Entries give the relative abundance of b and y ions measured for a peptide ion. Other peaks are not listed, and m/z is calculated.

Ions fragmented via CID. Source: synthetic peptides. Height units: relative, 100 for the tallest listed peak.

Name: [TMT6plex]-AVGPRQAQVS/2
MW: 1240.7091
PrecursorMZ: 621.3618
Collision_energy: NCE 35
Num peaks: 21
205.1183 2 y2
301.2073 19 b1
344.6905 2 y6++
355.7292 8 b5++
393.2169 3 y7++
400.2757 19 b2
419.7585 5 b6++
421.7276 2 y8++
455.2770 10 b7++
457.2972 14 b3
471.2618 2 y9++
519.3063 89 b8++
532.2725 3 y5
554.3500 6 b4
568.8405 100 b9++
710.4510 5 b5
785.4265 9 y7
842.4479 28 y8
909.5468 5 b7
941.5163 22 y9
1037.6053 13 b8

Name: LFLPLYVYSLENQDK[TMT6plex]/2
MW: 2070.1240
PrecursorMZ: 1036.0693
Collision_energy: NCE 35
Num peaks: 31
374.2438 6 b3
376.2757 23 y1
471.2966 2 b4
491.3027 14 y2
584.3807 4 b5
613.3167 1 y8++
619.3613 14 y3
662.8510 2 y9++
733.4042 55 y4
744.3826 6 y10++
747.4440 13 b6
800.9246 2 y11++
846.5124 28 b7
849.4510 100 y12++
862.4468 51 y5
905.9930 41 y13++
975.5308 27 y6
979.5273 6 y14++
1009.5757 35 b8
1062.5629 54 y7
1096.6078 12 b9
1209.6918 16 b10
1225.6262 70 y8
1324.6946 31 y9
1338.7344 13 b11
1452.7773 6 b12
1487.7579 16 y10
1580.8359 8 b13
1600.8420 2 y11
1695.8628 12 b14
1697.8948 12 y12

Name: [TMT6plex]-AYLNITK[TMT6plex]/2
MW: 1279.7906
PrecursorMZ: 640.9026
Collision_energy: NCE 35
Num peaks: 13
301.2073 56 b1
376.2757 46 y1
464.2707 90 b2
477.3234 96 y2
490.8026 1 y6++
577.3547 62 b3
590.4075 45 y3
691.3976 77 b4
704.4504 100 y4
804.4817 55 b5
817.5345 79 y5
905.5294 26 b6
980.5978 73 y6

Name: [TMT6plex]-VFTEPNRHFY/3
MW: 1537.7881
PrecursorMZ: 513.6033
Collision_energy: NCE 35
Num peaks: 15
182.0812 5 y1
329.2386 26 b1
368.6799 2 y5++
417.2063 83 y6++
466.2085 3 y3
476.3070 7 b2
481.7276 3 y7++
537.3007 18 b7++
577.3547 10 b3
605.8301 100 b8++
622.3096 4 y4
679.3644 31 b9++
706.3973 41 b4
736.3525 3 y5
833.4053 19 y6

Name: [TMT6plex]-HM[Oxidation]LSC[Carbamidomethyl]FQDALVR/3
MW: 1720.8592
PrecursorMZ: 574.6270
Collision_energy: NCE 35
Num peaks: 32
175.1190 10 y1
184.1182 1 b1++
229.6579 2 y4++
257.6359 35 b2++
274.1874 14 y2
314.1779 37 b3++
351.2007 8 y6++
357.6939 50 b4++
367.2291 41 b1
387.2714 19 y3
424.7349 18 y7++
437.7093 63 b5++
458.3085 100 y4
504.7502 19 y8++
511.2435 32 b6++
514.2645 26 b2
548.2662 29 y9++
604.8082 3 y10++
627.3486 30 b3
632.7863 86 b8++
668.3048 54 b9++
678.3259 9 y11++
701.3940 99 y6
714.3806 36 b4
724.8468 17 b10++
774.3810 19 b11++
848.4625 75 y7
874.4113 21 b5
1008.4931 37 y8
1021.4797 10 b6
1095.5251 19 y9
1208.6093 2 y10

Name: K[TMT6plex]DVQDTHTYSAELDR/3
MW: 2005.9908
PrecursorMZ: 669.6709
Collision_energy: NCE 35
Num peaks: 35
266.6399 2 y4++
290.1459 3 y2
345.6745 3 y6++
350.7132 3 b4++
403.2299 11 y3
408.2267 3 b5++
427.2061 2 y7++
458.7505 8 b6++
473.2921 61 b2
477.7300 5 y8++
527.2800 20 b7++
532.2725 8 y4
546.2595 22 y9++
572.3605 17 b3
577.8038 45 b8++
596.7833 48 y10++
603.3097 23 y5
654.2968 100 y11++
659.3354 14 b9++
690.3417 25 y6
700.4191 14 b4
702.8515 11 b10++
718.3260 5 y12++
738.3701 5 b11++
767.8602 64 y13++
802.8914 16 b12++
815.4460 70 b5
825.3737 6 y14++
853.4050 42 y7
859.4333 12 b13++
916.4937 50 b6
954.4527 50 y8
1091.5116 11 y9
1192.5593 2 y10
1307.5862 3 y11